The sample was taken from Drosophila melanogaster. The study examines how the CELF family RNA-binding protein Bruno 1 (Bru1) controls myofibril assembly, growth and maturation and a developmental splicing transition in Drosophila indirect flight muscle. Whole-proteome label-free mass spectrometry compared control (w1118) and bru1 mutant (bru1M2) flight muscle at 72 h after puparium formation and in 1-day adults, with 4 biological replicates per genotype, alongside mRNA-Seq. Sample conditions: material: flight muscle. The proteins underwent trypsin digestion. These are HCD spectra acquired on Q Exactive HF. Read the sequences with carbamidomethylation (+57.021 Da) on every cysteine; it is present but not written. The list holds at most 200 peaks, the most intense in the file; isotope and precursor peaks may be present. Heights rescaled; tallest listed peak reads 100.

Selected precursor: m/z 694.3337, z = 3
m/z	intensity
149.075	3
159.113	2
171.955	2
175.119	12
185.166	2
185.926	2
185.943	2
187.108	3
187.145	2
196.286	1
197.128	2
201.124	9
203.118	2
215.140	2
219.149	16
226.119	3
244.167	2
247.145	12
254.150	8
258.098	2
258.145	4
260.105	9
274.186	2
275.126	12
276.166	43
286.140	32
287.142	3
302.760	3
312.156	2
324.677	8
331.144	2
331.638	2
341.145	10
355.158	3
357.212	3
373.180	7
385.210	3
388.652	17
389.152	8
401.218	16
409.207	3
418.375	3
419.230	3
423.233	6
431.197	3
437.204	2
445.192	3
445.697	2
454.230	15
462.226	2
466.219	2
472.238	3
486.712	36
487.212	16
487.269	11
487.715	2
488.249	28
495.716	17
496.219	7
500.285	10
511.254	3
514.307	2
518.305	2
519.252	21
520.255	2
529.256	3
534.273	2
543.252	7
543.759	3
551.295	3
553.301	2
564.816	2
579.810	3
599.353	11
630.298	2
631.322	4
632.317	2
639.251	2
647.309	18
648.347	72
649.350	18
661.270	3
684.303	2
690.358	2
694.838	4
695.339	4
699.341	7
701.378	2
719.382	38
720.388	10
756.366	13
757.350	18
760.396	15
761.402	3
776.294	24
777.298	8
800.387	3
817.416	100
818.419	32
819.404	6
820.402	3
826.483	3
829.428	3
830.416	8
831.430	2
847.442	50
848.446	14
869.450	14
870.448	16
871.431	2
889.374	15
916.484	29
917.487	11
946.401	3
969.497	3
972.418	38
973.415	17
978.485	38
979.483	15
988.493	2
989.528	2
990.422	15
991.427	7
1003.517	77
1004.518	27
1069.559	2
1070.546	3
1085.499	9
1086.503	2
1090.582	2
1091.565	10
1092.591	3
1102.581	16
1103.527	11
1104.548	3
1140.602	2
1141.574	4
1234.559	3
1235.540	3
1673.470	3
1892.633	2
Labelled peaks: 175.119 [y1 +R], 276.166 [y2 +T], 423.233 [y3 +F], 551.295 [y4 +Q], 648.347 [y5 +P], 324.677 [y5(2+)], 719.382 [y6 +A], 847.442 [y7 +Q], 978.485 [y8 +M], 1091.565 [y9 +I], 275.126 [b2 +HH], 661.270 [b5 +QEE], 331.144 [b5(2+)], 776.294 [b6 +D], 388.652 [b6(2+)], 889.374 [b7 +I], 445.192 [b7(2+)], 990.422 [b8 +T], 495.716 [b8(2+)], 1103.527 [b9 +I], 1234.559 [b10 +M], 203.118 [y3-H2O(2+)], 534.273 [y4-NH3], 631.322 [y5-NH3], 701.378 [y6-H2O], 829.428 [y7-H2O], 830.416 [y7-NH3], 972.418 [b8-H2O], 486.712 [b8-H2O(2+)], 1085.499 [b9-H2O], 543.252 [b9-H2O(2+)], 757.350 [b13-NH3(2+)], 187.145 [int(IT-CO)], 197.128 [int(IT-H2O)], 215.140 [int(IT)], 226.119 [int(PQ)], 260.105 [int(MQ)], 389.152 [b6(2+) isotope], 445.697 [b7(2+) isotope], 487.212 [b8-H2O(2+) isotope], 487.715 [b8-H2O(2+) 2nd isotope], 496.219 [b8(2+) isotope], 649.350 [y5 isotope], 720.388 [y6 isotope], 777.298 [b6 isotope], 848.446 [y7 isotope], 973.415 [b8-H2O isotope], 979.483 [y8 isotope], 991.427 [b8 isotope], 1086.503 [b9-H2O isotope]
Sequences that fit:
1. HHQEEDITIMQAPQFTR (secure)
Chemical formula: C89H137N27O29S
Calculated mass: 2079.9796 Da
Backbone bonds with an ion: 13 of 16
Order not shown by the fragments: Q3-E5
Likely interfering peptide: GDIVSVGLQGGETR [z=2] - 286.140 [b3], 385.210 [b4], 472.238 [b5], 519.252 [y5], 647.309 [y6], 760.396 [y7], 817.416 [y8], 916.484 [y9], 1003.517 [y10], 1102.581 [y11]